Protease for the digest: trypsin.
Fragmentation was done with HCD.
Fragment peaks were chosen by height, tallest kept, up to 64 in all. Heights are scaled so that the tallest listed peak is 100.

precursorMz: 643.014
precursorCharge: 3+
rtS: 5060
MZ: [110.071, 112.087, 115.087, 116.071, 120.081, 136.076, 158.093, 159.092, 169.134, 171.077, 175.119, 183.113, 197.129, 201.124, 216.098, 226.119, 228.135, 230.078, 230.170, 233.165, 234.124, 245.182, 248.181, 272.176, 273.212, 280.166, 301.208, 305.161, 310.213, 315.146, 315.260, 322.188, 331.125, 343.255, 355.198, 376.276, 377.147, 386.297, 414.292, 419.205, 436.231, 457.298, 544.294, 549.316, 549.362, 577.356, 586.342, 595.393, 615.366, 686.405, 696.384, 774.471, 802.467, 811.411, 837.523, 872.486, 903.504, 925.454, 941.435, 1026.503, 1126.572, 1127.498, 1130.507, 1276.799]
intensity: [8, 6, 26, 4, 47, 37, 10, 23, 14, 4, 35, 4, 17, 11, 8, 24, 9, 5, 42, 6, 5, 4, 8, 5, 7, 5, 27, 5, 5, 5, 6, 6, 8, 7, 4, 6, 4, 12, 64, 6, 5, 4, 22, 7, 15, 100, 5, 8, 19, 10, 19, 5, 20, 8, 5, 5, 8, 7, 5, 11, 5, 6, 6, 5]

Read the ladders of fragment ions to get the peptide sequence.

The precursor has m/z 643.014 and charge 3+, which gives a neutral mass of 1926.020 Da.

y ladder, read from the C-terminal end, beginning with water plus a proton (19.018):
y1 175.119: +156.101 = R
y2 322.188: +147.069 = F
y3 436.231: +114.043 = N
y4 549.316: +113.085 = L/I
y5 696.384: +147.068 = F
y6 811.411: +115.027 = D
y7 925.454: +114.043 = N
y8 1026.503: +101.049 = T
Interval from the last y ion to the full peptide (MH+): 900.52 = a gap, left open

b series read N-terminus first; origin at a proton (1.007):
b1 301.208: +300.201 = A with the terminal +229.16
b2 414.292: +113.084 = L/I
b3 577.356: +163.064 = Y
b5 802.467: +225.111 = a gap, perhaps P + Q

b 802.467 plus y 1026.503 differs from the neutral mass plus two protons by 99.06 = V

The steps fix [TMT6plex]-ALY<225.111>VTNDFLNFR, where a mass stands for residues that they leave open. L = Leu or Ile.

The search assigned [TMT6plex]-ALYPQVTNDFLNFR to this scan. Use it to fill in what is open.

225.111 = PQ (calculated 225.111)
Peptide mass: 1926.020 Da (calculated).

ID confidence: 0.99
Explained peaks: 112.087 (imm R-NH3); 120.081 (imm F); 136.076 (imm Y); 158.093 (y(1)-NH3); 175.119 (y(1)); 183.113 (int VT-H2O); 201.124 (int VT); 216.098 (int TN); 226.119 (int PQ); 228.135 (int QV); 230.078 (int ND); 230.170 (intact tag); 273.212 (a(1)); 301.208 (b(1)); 305.161 (y(2)-NH3); 322.188 (y(2)); 331.125 (int TND); 377.147 (int NDF); 386.297 (a(2)); 414.292 (b(2)); 419.205 (y(3)-NH3); 436.231 (y(3)); 549.316 (y(4)); 549.362 (a(3)); 577.356 (b(3)); 696.384 (y(5)); 774.471 (a(5)); 802.467 (b(5)); 811.411 (y(6)); 925.454 (y(7)); 1026.503 (y(8))